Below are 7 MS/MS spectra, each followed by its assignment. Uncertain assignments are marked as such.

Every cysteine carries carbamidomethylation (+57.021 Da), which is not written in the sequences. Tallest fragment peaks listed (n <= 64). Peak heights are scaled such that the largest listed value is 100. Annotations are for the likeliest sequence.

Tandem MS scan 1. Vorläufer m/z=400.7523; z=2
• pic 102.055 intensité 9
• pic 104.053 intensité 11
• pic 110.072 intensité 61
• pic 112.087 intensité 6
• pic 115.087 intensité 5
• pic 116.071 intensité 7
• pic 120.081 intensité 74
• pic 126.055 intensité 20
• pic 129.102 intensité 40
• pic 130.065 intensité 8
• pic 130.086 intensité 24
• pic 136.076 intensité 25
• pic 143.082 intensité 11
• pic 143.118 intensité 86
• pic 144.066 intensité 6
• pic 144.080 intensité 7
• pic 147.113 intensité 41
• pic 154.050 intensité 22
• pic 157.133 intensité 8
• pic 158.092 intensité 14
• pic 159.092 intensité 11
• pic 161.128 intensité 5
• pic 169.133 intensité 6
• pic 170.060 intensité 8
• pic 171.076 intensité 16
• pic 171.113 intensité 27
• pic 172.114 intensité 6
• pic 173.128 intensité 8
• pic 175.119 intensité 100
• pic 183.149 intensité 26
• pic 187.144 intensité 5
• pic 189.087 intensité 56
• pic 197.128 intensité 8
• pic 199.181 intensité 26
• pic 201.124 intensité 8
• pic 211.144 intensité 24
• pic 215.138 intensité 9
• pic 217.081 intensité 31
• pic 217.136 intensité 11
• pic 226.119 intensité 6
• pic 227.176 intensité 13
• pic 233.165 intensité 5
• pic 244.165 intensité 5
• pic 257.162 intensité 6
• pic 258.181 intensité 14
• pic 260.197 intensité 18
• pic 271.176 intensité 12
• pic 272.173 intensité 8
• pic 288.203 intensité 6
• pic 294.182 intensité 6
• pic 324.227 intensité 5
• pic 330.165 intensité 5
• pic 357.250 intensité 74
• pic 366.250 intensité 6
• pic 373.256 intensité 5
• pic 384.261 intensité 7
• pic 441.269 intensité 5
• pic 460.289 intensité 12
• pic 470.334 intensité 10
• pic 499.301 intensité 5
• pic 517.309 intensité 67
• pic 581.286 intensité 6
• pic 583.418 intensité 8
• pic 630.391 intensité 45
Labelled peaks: y1 +R at 175.12, y3 +VV at 373.26, y4 +S at 460.29, y5 +G at 517.31, y6 +L at 630.39, b2 +GL at 171.11, y1-NH3 at 158.09, y2-NH3 at 257.16, y5-H2O at 499.30, a2 at 143.12, imm R-NH3 at 112.09, b2 isotope at 172.11
Best candidate: GLLGSVVR [85%]; else other [15%]
Cleavages seen: 5 of 7

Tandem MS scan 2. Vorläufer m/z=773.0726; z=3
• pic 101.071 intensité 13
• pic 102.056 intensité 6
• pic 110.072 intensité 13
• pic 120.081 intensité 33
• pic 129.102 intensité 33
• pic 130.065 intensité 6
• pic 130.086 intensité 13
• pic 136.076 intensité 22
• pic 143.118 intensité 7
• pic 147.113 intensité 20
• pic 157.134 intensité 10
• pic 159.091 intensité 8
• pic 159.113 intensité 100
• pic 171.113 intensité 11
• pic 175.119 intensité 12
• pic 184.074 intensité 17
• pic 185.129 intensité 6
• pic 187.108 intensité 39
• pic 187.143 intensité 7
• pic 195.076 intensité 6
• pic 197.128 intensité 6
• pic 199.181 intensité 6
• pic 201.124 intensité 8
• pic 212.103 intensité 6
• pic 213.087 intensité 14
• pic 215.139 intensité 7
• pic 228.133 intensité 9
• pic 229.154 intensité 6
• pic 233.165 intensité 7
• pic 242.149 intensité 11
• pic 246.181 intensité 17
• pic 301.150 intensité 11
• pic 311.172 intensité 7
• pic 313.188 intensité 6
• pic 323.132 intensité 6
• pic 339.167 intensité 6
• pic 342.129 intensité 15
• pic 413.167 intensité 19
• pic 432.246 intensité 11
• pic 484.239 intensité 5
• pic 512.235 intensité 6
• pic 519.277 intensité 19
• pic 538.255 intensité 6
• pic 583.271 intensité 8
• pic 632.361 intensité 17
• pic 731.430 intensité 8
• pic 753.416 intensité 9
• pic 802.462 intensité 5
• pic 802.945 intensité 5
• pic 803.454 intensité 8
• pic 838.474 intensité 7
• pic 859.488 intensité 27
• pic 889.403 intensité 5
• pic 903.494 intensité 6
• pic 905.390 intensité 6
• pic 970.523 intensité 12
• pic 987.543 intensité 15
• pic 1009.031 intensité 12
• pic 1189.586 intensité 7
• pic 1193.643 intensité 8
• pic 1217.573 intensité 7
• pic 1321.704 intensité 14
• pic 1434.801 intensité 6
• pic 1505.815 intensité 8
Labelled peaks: -
Best candidate: none found

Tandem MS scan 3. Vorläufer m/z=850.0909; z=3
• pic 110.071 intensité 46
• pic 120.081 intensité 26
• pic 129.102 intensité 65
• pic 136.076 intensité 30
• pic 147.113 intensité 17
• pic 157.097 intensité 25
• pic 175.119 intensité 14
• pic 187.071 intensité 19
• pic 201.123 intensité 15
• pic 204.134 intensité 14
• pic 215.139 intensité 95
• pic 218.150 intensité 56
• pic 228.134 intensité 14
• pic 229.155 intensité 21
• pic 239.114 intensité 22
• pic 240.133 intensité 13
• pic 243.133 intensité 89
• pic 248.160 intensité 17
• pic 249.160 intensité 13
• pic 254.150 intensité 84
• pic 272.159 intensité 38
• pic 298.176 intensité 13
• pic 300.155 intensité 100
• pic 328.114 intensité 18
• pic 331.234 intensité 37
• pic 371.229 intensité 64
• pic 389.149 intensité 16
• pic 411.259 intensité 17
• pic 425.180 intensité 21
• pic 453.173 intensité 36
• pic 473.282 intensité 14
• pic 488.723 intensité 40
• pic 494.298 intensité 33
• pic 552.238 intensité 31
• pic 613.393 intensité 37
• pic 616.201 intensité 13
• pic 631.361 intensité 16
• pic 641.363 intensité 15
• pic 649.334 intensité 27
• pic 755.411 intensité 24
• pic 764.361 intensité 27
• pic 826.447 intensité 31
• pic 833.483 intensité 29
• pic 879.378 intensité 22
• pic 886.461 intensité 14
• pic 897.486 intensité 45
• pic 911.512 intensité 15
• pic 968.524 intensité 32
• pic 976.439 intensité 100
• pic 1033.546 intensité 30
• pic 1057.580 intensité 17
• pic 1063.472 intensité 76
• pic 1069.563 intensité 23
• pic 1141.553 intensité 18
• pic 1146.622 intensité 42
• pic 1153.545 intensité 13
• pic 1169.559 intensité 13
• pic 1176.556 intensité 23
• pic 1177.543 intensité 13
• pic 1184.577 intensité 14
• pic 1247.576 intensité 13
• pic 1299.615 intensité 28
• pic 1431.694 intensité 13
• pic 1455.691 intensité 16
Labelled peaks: y1 +K at 147.11, y2 +T at 248.16, y5 +CQL at 649.33, y6 +D at 764.36, y8 +PD at 976.44, y8++ at 488.72, y9 +S at 1063.47, y10 +I at 1176.56, b3 +GTI at 272.16, b4 +V at 371.23, y1-H2O at 129.10, b3-H2O at 254.15, int(ISP) at 298.18, int(PDD) at 328.11, int(PDDCQ) at 616.20
Best candidate: GTIVQGLNDTSTLAISPDDCQLTK selected as M+1 [80%]; else GTIVQGLN(deam)DTSTLAISPDDCQLTK [5%]

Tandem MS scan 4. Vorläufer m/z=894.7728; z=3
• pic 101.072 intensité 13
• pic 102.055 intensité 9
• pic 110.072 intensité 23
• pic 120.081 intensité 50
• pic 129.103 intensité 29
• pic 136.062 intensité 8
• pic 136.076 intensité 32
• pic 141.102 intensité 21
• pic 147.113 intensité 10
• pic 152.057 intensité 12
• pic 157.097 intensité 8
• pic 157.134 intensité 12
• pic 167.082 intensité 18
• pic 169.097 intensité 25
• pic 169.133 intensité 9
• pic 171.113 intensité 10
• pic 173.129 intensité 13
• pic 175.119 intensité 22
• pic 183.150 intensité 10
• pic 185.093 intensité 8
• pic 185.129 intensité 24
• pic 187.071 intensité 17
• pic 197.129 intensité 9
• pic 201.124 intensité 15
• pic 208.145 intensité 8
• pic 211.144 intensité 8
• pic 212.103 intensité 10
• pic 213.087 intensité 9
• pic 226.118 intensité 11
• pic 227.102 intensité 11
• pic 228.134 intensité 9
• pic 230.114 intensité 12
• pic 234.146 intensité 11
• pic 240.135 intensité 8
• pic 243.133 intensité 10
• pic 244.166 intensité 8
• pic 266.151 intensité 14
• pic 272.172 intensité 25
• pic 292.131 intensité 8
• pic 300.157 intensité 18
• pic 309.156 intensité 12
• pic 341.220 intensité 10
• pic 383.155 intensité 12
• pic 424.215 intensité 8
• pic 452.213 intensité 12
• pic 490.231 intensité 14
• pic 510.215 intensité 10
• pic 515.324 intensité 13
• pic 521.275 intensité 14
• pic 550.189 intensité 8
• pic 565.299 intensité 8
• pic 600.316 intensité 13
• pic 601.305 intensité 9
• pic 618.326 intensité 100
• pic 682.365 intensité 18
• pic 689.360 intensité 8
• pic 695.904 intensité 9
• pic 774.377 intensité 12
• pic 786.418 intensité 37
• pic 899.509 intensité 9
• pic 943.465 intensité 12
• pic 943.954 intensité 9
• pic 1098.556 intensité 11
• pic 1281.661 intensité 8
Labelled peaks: y1 +K at 147.11, y3 +NY at 424.22, y4 +P at 521.28, y5 +P at 618.33, y6 +A at 689.36, y7 +P at 786.42, y8 +L at 899.51, b2 +LA at 185.13, b4 +VG at 341.22, y1-H2O at 129.10, y5-NH3 at 601.31, a2 at 157.13, int(AVG) at 228.13, int(PAP) at 266.15, int(GEL) at 300.16, int(PPN) at 309.16, int(PS(ph)VGE) at 550.19, imm Q at 101.07, imm E at 102.06, imm Y at 136.08
Best candidate: LAVGELETQYQPS(ph)VGELPAPPNYK selected as M+2 [75%]; else LAVGELETQY(ph)QPSVGELPAPPNYK selected as M+2 [5%]; else LAVGELET(ph)QYQPSVGELPAPPNYK selected as M+2 [5%]

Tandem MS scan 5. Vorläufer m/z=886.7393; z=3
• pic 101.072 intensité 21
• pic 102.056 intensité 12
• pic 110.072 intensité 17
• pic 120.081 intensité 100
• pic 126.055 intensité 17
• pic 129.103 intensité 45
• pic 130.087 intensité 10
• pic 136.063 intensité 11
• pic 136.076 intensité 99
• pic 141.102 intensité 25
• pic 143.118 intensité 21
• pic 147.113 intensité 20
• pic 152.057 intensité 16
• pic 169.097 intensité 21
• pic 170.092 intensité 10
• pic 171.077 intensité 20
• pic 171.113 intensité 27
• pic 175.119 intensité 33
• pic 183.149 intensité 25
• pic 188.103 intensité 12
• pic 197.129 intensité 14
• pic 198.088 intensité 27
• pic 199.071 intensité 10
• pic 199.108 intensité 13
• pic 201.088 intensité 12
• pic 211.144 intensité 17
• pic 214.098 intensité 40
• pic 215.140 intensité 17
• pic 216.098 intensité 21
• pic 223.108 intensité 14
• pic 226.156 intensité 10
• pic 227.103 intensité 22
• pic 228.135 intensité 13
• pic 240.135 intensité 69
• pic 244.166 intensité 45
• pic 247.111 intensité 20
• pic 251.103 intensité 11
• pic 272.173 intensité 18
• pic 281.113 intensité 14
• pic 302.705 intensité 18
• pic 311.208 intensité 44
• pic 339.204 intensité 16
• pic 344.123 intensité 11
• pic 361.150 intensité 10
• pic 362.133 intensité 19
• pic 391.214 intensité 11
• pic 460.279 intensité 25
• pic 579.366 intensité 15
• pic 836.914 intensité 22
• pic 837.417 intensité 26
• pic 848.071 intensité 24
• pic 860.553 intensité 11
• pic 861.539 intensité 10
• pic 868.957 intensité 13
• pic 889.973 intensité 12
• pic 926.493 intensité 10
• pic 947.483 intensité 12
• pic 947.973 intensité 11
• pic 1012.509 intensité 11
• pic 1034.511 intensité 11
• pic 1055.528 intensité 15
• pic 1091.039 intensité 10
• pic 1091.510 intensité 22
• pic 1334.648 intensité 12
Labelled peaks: y1 +R at 175.12, y2 +P at 272.17, y8++ at 460.28, b2 +QS at 216.10, y15-H3PO4++ at 889.97, y16-H3PO4++ at 947.48, y18-H3PO4++ at 1055.53, y19-H3PO4++ at 1091.04, b2-H2O at 198.09, b2-NH3 at 199.07, b3-H2O at 361.15, b3-NH3 at 362.13, a1 at 101.07, a2 at 188.10, imm E at 102.06, imm Y at 136.08
Best candidate: QSYASEDYENEVRS(ph)PPLPSRPR selected as M+1 [80%]; else QSYASEDYENEVRSPPLPS(ph)RPR selected as M+1 [10%]

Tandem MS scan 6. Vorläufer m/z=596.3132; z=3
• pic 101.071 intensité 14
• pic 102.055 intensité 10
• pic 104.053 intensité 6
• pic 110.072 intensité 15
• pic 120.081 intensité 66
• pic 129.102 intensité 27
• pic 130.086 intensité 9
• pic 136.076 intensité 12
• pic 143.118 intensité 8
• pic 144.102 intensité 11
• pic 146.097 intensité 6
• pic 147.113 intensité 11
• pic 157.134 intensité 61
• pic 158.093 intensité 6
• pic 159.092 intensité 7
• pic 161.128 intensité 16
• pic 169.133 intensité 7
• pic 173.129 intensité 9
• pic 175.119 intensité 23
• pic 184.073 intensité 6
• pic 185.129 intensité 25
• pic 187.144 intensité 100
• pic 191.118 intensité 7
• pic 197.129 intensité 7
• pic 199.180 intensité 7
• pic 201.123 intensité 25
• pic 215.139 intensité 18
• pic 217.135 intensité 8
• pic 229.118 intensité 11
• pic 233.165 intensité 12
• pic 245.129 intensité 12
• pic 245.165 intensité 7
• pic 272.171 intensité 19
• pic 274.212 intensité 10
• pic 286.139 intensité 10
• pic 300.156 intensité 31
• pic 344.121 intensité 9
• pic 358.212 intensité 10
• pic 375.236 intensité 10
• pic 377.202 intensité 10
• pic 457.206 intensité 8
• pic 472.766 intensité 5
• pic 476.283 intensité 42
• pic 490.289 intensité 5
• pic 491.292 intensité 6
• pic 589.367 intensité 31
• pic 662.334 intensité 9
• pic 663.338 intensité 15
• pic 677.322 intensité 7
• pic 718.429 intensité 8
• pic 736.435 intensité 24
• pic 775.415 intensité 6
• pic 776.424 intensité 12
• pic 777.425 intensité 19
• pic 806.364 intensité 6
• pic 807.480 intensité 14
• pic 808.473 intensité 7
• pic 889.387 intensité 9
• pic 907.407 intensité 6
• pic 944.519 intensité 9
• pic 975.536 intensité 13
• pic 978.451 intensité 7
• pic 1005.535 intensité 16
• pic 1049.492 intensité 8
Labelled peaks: y1 +R at 175.12, y3 +SL at 375.24, y4 +T at 476.28, y5 +L at 589.37, y6 +F at 736.44, y7 +A at 807.48, y9++ +TA at 490.29, b6 at 677.32, b7 +E at 806.36, b8 +T at 907.41, b9 +A at 978.45, b10 +A at 1049.49, y1-NH3 at 158.09, y3-NH3 at 358.21, y6-H2O at 718.43, imm Q at 101.07, imm E at 102.06, imm F at 120.08
Best candidate: KGFSQEETAAFLTSLR selected as M+2 [99%]
Cleavages seen: 9 of 15
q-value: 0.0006

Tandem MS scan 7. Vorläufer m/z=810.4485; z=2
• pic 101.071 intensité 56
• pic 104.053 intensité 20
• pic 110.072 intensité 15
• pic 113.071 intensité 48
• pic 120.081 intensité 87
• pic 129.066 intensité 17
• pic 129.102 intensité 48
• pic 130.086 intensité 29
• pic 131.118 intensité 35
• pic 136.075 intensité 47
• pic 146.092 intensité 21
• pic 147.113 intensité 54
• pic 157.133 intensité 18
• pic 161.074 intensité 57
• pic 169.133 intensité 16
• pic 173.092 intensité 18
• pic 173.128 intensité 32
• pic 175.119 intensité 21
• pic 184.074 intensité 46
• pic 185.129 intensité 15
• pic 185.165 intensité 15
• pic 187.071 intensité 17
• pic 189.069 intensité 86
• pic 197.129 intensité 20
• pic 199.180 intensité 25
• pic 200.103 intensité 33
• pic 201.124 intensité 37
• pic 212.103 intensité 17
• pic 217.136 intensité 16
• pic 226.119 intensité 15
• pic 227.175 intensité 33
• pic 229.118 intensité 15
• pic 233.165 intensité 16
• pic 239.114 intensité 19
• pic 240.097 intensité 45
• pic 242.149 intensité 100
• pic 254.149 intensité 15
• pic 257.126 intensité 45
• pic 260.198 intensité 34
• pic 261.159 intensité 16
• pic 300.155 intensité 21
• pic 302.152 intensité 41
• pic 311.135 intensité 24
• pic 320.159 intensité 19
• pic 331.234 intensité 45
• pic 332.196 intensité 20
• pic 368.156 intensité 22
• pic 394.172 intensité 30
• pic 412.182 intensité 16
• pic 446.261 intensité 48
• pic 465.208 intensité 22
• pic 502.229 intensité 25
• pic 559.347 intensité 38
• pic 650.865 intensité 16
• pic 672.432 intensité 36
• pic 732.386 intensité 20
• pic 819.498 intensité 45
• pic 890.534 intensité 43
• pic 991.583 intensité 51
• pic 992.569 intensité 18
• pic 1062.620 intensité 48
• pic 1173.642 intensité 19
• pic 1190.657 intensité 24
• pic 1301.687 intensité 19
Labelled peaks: y1 +K at 147.11, y2 +L at 260.20, y3 +A at 331.23, y4 +D at 446.26, y5 +L at 559.35, y6 +L at 672.43, y7 +F at 819.50, y8 +A at 890.53, y9 +T at 991.58, y10 +A at 1062.62, b2 +GM at 189.07, b3 +I at 302.15, y1-H2O at 129.10, y1-NH3 at 130.09, y11-NH3 at 1173.64, y12-H2O++ at 650.87, a2 at 161.07, int(AL-CO) at 157.13, int(AT) at 173.09, int(AL) at 185.13, int(DA) at 187.07, int(LL-CO) at 199.18, int(QA) at 200.10, int(LD-CO) at 201.12, int(LL) at 227.18, int(LD) at 229.12, int(FL-CO) at 233.17, int(IQ) at 242.15, int(QQ) at 257.13, int(FL) at 261.16, int(LDA) at 300.16, int(TAF) at 320.16, int(AFL) at 332.20, imm Q at 101.07, imm M at 104.05, imm F at 120.08
Best candidate: GMIQQATAFLLDALK [99%]
Cleavages seen: 12 of 14
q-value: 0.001

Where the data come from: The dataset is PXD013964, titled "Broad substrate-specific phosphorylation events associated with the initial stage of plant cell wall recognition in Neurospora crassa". The origin of the sample is Neurospora crassa. Proteins were subjected to digestion with trypsin. The spectra were recorded on Q Exactive.